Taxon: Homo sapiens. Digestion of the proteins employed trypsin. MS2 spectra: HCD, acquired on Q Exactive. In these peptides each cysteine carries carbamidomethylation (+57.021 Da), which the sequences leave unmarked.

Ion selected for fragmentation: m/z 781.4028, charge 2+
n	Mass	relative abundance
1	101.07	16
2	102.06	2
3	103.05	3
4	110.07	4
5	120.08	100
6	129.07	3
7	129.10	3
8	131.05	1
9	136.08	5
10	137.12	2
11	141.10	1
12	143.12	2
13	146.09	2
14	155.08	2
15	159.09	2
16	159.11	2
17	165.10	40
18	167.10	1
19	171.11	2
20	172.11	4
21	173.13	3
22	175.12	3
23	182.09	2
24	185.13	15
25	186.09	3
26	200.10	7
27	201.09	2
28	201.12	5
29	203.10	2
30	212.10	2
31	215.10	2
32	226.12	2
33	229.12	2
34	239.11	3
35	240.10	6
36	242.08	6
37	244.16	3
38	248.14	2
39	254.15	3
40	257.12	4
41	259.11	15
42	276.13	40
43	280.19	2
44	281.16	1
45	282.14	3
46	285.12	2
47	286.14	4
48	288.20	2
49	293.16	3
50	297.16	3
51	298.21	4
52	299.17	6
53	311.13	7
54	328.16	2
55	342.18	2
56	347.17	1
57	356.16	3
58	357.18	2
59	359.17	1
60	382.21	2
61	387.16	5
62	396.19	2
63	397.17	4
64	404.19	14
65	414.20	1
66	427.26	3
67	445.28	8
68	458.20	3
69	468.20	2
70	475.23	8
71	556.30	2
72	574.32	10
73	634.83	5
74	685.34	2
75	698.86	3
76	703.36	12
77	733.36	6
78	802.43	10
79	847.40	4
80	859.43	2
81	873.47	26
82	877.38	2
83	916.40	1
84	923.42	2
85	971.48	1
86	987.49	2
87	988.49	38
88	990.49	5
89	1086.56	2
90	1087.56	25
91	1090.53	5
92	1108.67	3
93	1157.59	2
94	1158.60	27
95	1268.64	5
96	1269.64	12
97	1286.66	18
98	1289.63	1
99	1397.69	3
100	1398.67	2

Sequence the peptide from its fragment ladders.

For precursor m/z 781.4028 and charge 2+: neutral mass 1560.791 Da.

The y series is read from the C-terminus and starts from water plus a proton (19.018):
y1 185.13: +166.11 = R(+10.01)
y2 298.21: +113.08 = L/I
y3 445.28: +147.07 = F
y4 574.32: +129.04 = E
y5 703.36: +129.04 = E
y6 802.43: +99.07 = V
y7 873.47: +71.04 = A
y8 988.49: +115.02 = D
y9 1087.56: +99.07 = V
y10 1158.60: +71.04 = A
y11 1286.66: +128.06 = Q
Taking the last y ion from MH+ leaves 275.14 = possibly F + Q, or K + M(+15.99) (order not shown)

b series, reading in from the N-terminus, initial value a proton (1.007):
b2 276.13: +275.12 = possibly F + Q, or K + M(+15.99) (order not shown)
b3 404.19: +128.06 = Q
b4 475.23: +71.04 = A
b ion 859.43: +384.20 = a stretch of undetermined residues

Partial sequence: [275.12 Da]QAVDAVEEFLR[Label:13C(6)15N(4)]. Read L as L or I.

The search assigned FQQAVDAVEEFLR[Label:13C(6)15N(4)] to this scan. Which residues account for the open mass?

275.12: FQ, 275.127 by calculation
The peptide's calculated mass is 1560.781 Da.

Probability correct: 0.90
Labelled peaks: 101.07 [immonium Q], 102.06 [immonium E], 120.08 [immonium F], 143.12 [internal-AV-CO], 171.11 [internal-AV], 172.11 [internal-QA-CO], 185.13 [y1], 200.10 [internal-QA], 201.12 [internal-VE-CO], 215.10 [internal-VD], 229.12 [internal-VE], 248.14 [a2], 257.12 [internal-QQ], 259.11 [b2-NH3], 276.13 [b2], 286.14 [internal-AVD], 298.21 [y2], 299.17 [internal-QAV], 328.16 [internal-QQA], 357.18 [internal-AVDA], 387.16 [b3-NH3], 404.19 [b3], 414.20 [internal-QAVD], 445.28 [y3], 458.20 [b4-NH3], 475.23 [b4], 574.32 [y4], 634.83 [y11-H2O++], 698.86 [y12-H2O++], 703.36 [y5], 802.43 [y6], 859.43 [b8], 873.47 [y7], 988.49 [y8], 1087.56 [y9], 1158.60 [y10], 1268.64 [y11-H2O], 1269.64 [y11-NH3], 1286.66 [y11], 1397.69 [y12-NH3]